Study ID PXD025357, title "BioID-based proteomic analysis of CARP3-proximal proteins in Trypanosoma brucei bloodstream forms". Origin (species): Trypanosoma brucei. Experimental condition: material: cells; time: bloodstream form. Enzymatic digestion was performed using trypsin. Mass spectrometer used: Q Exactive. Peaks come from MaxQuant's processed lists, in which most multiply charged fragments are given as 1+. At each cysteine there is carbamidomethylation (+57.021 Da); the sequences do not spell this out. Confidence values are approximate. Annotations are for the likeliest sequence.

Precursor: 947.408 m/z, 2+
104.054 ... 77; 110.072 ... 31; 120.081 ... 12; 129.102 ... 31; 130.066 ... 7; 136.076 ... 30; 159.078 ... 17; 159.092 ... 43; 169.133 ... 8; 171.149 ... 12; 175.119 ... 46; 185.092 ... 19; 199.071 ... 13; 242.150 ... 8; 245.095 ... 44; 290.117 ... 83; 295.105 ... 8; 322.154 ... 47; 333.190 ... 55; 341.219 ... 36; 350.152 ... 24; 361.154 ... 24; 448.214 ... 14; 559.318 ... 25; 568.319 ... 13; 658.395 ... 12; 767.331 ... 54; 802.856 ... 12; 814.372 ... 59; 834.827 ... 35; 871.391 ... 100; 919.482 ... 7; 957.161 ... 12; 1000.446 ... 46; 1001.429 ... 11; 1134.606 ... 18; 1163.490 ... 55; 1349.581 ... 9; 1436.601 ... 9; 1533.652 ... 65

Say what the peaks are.
y1 +R 175.12 | y3 +GT 333.19 | y4 +D 448.21 | y8 814.37 | y9 +G 871.39 | y10 +E 1000.45 | y11 +Y 1163.49 | y12 +W 1349.58 | y13 +S 1436.60 | y14 +P 1533.65 | y14(2+) 767.33 | y15(2+) +A 802.86 | b2 +SA 159.08 | b3 +M 290.12 | b4 +A 361.15 | PS internal 185.09 | WY-CO internal 322.15 | WY internal 350.15 | immonium M 104.05 | immonium Y 136.08 | immonium W 159.09

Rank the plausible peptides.
SAMAPSWYEGPGPDDGTR 99%

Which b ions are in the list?
b2, b3 and b4.

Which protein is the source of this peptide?
Nuclear pore complex protein (NUP155), putative (Tb10.6k15.2350, Q38AE7), residues 587 to 604.

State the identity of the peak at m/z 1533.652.
m/z 1533.652, ion y14, the last 14 residues (PSWYEGPGPDDGTR), charge 1+.

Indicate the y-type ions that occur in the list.
y1, y3, y4, y8, y9, y10, y11, y12, y13, y14 and y15.